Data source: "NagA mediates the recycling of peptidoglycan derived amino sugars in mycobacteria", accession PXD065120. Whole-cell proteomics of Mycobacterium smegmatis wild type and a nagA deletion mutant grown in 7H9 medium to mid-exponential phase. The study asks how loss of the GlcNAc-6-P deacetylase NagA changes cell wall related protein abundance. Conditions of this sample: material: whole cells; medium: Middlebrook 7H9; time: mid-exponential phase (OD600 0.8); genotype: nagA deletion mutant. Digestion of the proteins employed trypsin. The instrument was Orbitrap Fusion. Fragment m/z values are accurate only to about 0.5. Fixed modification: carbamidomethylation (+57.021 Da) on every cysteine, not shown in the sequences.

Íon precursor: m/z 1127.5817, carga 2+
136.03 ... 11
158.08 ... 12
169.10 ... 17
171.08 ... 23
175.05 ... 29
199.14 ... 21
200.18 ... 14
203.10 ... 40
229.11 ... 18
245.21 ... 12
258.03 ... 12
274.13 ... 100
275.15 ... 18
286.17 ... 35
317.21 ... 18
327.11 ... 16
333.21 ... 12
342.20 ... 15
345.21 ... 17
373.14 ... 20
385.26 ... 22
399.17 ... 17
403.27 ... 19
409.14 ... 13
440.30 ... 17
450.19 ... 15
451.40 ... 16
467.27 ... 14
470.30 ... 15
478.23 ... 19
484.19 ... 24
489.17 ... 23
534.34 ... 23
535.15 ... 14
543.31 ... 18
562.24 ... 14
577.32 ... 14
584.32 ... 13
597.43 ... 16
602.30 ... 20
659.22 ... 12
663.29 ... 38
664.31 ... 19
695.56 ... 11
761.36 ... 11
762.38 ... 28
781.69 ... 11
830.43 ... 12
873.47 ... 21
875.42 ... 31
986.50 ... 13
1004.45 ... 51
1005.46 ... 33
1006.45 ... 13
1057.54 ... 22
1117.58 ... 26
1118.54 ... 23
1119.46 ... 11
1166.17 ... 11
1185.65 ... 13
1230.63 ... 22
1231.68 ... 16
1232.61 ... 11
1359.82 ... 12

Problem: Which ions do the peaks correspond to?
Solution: 175.05 y1 +R, 317.21 y3 +AA, 489.17 y5 +GD, 602.30 y6 +L, 873.47 y9 +AAE, 986.50 y10 +L, 1057.54 y11 +A, 1185.65 y13 +GA, 199.14 b2 +VV, 484.19 b5 +IGD, 597.43 b6 +I, 158.08 y1-NH3, 229.11 y2-NH3, 171.08 a2, 584.32 y6-H2O or y13-H2O 2+

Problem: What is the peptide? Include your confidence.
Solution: VVIGDILDDEGAALAAELGDAAR
Confidence: near certain
Close rivals: -

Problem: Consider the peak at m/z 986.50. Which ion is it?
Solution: m/z 986.50 corresponds to y10, i.e. the last 10 residues (LAAELGDAAR), charge 1+.

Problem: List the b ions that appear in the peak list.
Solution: b2, b5 and b6.

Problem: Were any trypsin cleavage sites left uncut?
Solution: None were missed.